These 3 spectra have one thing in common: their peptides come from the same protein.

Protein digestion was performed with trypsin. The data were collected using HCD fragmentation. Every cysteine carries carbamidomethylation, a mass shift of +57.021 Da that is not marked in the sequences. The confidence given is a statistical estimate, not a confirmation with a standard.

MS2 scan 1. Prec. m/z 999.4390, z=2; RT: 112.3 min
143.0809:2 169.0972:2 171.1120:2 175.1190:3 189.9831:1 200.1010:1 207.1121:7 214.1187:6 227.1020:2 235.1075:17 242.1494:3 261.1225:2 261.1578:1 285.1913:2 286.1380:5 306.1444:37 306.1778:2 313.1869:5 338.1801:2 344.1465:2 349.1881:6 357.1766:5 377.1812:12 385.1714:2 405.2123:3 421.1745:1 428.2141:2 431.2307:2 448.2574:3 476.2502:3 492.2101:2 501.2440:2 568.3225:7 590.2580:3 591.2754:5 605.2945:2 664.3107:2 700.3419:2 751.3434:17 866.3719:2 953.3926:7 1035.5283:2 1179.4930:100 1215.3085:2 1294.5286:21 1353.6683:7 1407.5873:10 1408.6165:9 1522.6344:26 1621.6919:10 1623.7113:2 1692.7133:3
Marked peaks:
  175.1190 y(1)+ +R
  338.1801 y(2)+ +Y
  501.2440 y(3)+ +Y
  664.3107 y(4)+ +Y
  751.3434 y(5)+ +S
  866.3719 y(6)+ +D
  953.3926 y(7)+ +S
  1179.4930 y(9)+ +PE
  590.2580 y(9)++
  1294.5286 y(10)+ +D
  1407.5873 y(11)+ +L
  1522.6344 y(12)+ +D
  1621.6919 y(13)+ +V
  1692.7133 y(14)+ +A
  235.1075 b(2)+ +YA
  306.1444 b(3)+ +A
  377.1812 b(4)+ +A
  476.2502 b(5)+ +V
  591.2754 b(6)+ +D
  207.1121 a(2)+
  349.1881 a(4)+
  448.2574 a(5)+
  143.0809 int. AA
  171.1120 int. AV
  214.1187 int. AAA
  227.1020 int. PE
  242.1494 int. AAV
  286.1380 int. AVD
  313.1869 int. AAAV
  344.1465 int. DLD
  357.1766 int. AAVD
Potential peptides:
1. YAAAVDLDPESDSYYYR: 0.99

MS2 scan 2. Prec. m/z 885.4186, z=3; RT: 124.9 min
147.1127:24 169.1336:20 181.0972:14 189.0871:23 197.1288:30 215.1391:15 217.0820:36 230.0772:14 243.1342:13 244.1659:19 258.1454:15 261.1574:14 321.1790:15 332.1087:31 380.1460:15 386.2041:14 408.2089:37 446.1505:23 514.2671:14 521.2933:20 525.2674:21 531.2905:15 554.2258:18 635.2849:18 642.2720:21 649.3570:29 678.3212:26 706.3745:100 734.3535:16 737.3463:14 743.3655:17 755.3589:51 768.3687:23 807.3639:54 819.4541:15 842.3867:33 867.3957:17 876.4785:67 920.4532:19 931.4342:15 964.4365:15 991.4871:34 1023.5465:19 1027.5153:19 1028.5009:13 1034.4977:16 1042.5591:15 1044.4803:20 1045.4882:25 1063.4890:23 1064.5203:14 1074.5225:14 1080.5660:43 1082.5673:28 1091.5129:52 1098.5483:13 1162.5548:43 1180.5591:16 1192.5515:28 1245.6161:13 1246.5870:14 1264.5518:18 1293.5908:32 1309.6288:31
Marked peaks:
  147.1127 y(1)+ +K
  531.2905 y(4)+ +QQQ
  678.3212 y(5)+ +M(+15.99)
  807.3639 y(6)+ +E
  920.4532 y(7)+ +I
  1034.4977 y(8)+ +N
  1091.5129 y(9)+ +G
  1162.5548 y(10)+ +A
  1309.6288 y(11)+ +F
  217.0820 b(2)+ +SE
  446.1505 b(4)+ +ND
  642.2720 b(6)+ +PV
  755.3589 b(7)+ +L
  842.3867 b(8)+ +S
  258.1454 y(2)-NH3+
  386.2041 y(3)-NH3+
  514.2671 y(4)-NH3+
  743.3655 y(6)-CH4SO+
  1027.5153 y(9)-CH4SO+
  1098.5483 y(10)-CH4SO+
  1245.6161 y(11)-CH4SO+
  737.3463 b(7)-H2O+
  1180.5591 b(12)-H2O+
  189.0871 a(2)+
Potential peptides:
1. SENDPVLSPTASFFAGNIEM(+15.99)QQQK: 0.99

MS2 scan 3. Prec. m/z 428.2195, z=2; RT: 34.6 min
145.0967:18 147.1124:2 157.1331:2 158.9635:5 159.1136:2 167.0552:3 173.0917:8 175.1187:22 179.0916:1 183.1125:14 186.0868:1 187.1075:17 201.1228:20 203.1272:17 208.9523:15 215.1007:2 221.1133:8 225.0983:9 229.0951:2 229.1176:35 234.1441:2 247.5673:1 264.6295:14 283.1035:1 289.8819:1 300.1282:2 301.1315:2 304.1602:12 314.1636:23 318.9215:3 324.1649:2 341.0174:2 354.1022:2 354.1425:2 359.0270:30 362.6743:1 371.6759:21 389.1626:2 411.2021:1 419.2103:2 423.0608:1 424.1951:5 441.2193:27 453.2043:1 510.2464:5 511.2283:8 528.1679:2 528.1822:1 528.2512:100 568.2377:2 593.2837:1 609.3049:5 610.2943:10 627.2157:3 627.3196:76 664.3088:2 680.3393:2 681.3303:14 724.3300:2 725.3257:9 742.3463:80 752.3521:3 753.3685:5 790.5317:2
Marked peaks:
  175.1187 y(1)+ +R
  304.1602 y(2)+ +E
  441.2193 y(3)+ +H
  528.2512 y(4)+ +S
  264.6295 y(4)++
  627.3196 y(5)+ +V
  314.1636 y(5)++
  742.3463 y(6)+ +D
  371.6759 y(6)++
  229.1176 b(2)+ +LD
  424.1951 y(3)-NH3+
  510.2464 y(4)-H2O+
  511.2283 y(4)-NH3+
  609.3049 y(5)-H2O+
  610.2943 y(5)-NH3+
  724.3300 y(6)-H2O+
  725.3257 y(6)-NH3+
  362.6743 y(6)-H2O++
  201.1228 a(2)+
  419.2103 parent-H2O++
  159.1136 int. VS-CO
  187.1075 int. VS
  215.1007 int. DV
  225.0983 int. SH
  324.1649 int. VSH
  354.1425 int. SHE
Potential peptides:
1. LDVSHER: 0.99

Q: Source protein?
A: Serine/threonine protein phosphatase (B9G79_06100, A0A1Z3N6S9, Bdellovibrio bacteriovorus).

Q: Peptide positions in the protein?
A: YAAAVDLDPESDSYYYR (231-247), SENDPVLSPTASFFAGNIEMQQQK (304-327), LDVSHER (515-521).

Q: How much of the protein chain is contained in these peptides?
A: Covered residues: 48/668 (7%).